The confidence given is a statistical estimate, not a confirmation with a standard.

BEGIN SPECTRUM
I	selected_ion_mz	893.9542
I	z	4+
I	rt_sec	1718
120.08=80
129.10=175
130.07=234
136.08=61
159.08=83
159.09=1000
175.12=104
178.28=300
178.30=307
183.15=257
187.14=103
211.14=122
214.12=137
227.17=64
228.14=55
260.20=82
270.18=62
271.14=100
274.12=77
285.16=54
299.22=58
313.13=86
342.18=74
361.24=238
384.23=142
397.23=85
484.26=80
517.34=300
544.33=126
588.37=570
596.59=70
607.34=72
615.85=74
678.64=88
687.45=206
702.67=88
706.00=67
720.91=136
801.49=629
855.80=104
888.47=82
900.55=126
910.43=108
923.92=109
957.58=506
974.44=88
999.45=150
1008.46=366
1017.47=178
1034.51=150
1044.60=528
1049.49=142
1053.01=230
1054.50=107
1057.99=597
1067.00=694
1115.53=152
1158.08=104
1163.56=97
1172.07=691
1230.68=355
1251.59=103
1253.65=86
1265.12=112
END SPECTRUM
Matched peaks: {"260.20": "y(2) +LK", "361.24": "y(3) +T", "517.34": "y(5) +GV", "588.37": "y(6) +A", "687.45": "y(7) +V", "801.49": "y(8) +N", "900.55": "y(9) +V", "957.58": "y(10) +G", "1044.60": "y(11) +S", "1230.68": "y(12) +W", "615.85": "y(12)(2+)", "720.91": "y(14)(2+) +PI", "270.18": "b(3) +LGV", "384.23": "b(4) +N", "1251.59": "b(12)", "1017.47": "b(20)(2+)", "678.64": "b(20)(3+)", "1067.00": "b(21)(2+) +V", "1115.53": "b(22)(2+) +P", "1172.07": "b(23)(2+) +I", "1265.12": "b(24)(2+) +W", "129.10": "y(1)-H2O", "607.34": "y(12)-NH3(2+)", "1008.46": "b(20)-H2O(2+)", "1057.99": "b(21)-H2O(2+)", "1163.56": "b(23)-NH3(2+)", "183.15": "internal PI-CO", "211.14": "internal PI", "214.12": "internal VN", "228.14": "internal VAG", "271.14": "internal GVN", "274.12": "internal WS", "285.16": "internal NVA", "342.18": "internal NVAG", "397.23": "internal PIW", "484.26": "internal PIWS", "159.09": "imm. W"}
Candidates, best first:
1. LGVNPTSCHGWVLGEHGDSSVPIWSGVNVAGVTLK 90%
Mods: none
Theoretical neutral mass: 3571.7882 Da
Matched intensity: 74%
Bonds covered: 16 of 34
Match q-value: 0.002
Source protein: L-lactate dehydrogenase C chain (Ldhc, P00342)
Organism: Mus musculus
Order not fixed by the main ion series: L1-V3, P5-V12, L13-S20, G31-V32, L34-K35

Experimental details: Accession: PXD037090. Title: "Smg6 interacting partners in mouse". Sample: Mus musculus. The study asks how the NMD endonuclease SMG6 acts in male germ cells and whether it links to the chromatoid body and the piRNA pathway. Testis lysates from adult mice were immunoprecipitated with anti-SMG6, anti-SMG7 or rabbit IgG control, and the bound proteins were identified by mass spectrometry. Sample details: material: chromatoid body from testis; genotype: control (Smg6 floxed, Ngn3-Cre negative); extract: DDX4 immunoprecipitation (chromatoid body isolation). Proteolytic enzyme: trypsin. MS2 spectra: HCD, acquired on LTQ Orbitrap Elite.